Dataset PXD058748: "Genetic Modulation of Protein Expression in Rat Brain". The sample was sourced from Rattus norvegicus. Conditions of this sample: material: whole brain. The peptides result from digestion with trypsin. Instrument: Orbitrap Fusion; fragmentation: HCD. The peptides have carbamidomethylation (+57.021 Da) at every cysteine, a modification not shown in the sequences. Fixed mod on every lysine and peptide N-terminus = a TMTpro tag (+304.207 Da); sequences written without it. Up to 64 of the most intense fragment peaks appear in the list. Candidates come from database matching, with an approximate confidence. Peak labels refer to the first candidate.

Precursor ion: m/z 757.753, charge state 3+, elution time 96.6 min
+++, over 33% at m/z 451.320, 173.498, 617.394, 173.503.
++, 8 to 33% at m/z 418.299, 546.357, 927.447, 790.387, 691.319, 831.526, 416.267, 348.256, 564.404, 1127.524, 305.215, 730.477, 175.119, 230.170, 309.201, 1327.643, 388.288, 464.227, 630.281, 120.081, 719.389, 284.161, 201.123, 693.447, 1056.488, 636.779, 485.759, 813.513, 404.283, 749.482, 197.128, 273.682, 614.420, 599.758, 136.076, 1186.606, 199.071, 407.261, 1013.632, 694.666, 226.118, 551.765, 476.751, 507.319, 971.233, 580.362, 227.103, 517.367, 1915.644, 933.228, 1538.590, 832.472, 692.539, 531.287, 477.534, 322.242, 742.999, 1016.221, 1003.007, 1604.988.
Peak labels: 175.119 = y1; 305.215 = intact tag; 418.299 = b1; 464.227 = y7(2+); 531.287 = y4; 546.357 = b2; 617.394 = b3; 691.319 = y5; 730.477 = b4; 790.387 = y6; 813.513 = b5-H2O; 831.526 = b5; 927.447 = y7; 1013.632 = b7-H2O; 1056.488 = y8; 1127.524 = y9; 1327.643 = y11
Suggested sequence: LQALTLSLAEHVCNLER
ID confidence: 99%
Modifications: only the fixed ones
Elemental formula: C92[13C]7H168N26[15N]2O30S
Matched intensity: 36%
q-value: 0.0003
Neutral mass: 2270.237 Da
Order not fixed by the main ion series: S7-L8, N14-E16